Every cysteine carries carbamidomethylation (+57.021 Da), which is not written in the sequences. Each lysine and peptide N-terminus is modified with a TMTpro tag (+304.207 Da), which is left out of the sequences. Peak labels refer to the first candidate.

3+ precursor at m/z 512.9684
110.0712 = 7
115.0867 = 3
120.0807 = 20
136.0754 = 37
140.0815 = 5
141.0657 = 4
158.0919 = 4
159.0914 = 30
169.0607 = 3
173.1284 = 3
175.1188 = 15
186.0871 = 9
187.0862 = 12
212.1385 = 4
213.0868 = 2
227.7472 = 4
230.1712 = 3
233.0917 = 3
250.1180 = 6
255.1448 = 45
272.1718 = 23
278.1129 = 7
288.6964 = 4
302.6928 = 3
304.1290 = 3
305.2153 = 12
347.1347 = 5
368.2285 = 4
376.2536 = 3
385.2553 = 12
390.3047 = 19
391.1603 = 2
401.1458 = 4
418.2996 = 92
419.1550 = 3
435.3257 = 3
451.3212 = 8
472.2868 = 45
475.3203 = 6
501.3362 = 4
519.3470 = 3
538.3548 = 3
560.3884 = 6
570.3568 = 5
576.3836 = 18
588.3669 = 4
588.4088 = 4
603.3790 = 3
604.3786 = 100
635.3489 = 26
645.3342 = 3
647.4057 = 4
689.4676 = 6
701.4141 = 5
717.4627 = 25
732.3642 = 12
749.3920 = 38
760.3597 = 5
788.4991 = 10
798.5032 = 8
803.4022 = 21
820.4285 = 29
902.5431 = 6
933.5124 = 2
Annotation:
mz,ion
175.1188,y1+ +R
272.1718,y2+ +P
385.2553,y3+ +L
472.2868,y4+ +S
635.3489,y5+ +Y
749.3920,y6+ +N
820.4285,y7+ +A
933.5124,y8+ +I
418.2996,b1+ +L
604.3786,b2+ +W
717.4627,b3+ +I
788.4991,b4+ +A
902.5431,b5+ +N
158.0919,y1-NH3+
255.1448,y2-NH3+
368.2285,y3-NH3+
732.3642,y6-NH3+
803.4022,y7-NH3+
390.3047,a1+
576.3836,a2+
689.4676,a3+
186.0871,int AN
250.1180,int NY-CO
278.1129,int NY
136.0754,imm. Y
159.0914,imm. W
305.2153,cleaved tag
Sequences that fit: {"LWIANYSLPR": "secure"}
Molecular formula: C67[13C]7H114N16[15N]2O17 | Monoisotopic mass: 1535.8785 Da | Explained intensity: 79% | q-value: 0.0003 | Protein: U4/U6 small nuclear ribonucleoprotein Prp4 (PRPF4, O43172) | Residues: 179-188 | Species: Homo sapiens | Measured neutral mass: 1535.883 Da

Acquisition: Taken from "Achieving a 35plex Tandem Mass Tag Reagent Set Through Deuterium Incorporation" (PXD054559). Sample from Homo sapiens. Recorded for this sample: material: cells. Protease used: trypsin. The fragmentation method was HCD.